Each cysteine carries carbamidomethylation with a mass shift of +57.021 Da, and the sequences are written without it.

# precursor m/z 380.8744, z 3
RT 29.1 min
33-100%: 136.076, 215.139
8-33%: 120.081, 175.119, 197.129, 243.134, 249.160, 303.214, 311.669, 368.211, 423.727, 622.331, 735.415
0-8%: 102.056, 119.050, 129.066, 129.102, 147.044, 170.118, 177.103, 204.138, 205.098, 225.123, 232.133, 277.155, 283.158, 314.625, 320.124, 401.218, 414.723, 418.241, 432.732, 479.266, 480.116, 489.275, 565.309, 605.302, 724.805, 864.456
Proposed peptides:
1) YIEIGFDKR | 80%
2) YIQ(deam)IGFDKR | 10%
The fragments do not clearly separate these candidates.
Marked peaks, assuming the first: 136.076 (Imm-Y), 215.139 (int. IE-CO), 622.331 (y5), 303.214 (y2), 249.160 (a2), 423.727 (y7-H2O^2), 243.134 (int. IE), 311.669 (y5^2), 368.211 (y6^2), 120.081 (Imm-F), 735.415 (y6), 175.119 (y1), 432.732 (y7^2), 418.241 (y3), 489.275 (y8^2), 864.456 (y7), 177.103 (int. GF-CO), 225.123 (int. IE-H2O), 277.155 (b2), 565.309 (y4), 102.056 (Imm-E), 283.158 (y4^2), 401.218 (y3-NH3), 320.124 (int. GFD), 605.302 (y5-NH3), 205.098 (int. GF)

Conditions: Sample: Homo sapiens. Sample details: strain: HUVEC; material: endothelial cell lysate immunoprecipitate; treatment: untreated; time: 0 min; method: nanoLC-MS/MS Q Exactive, label-free DDA. Proteins were subjected to digestion with trypsin. Fragmented by HCD.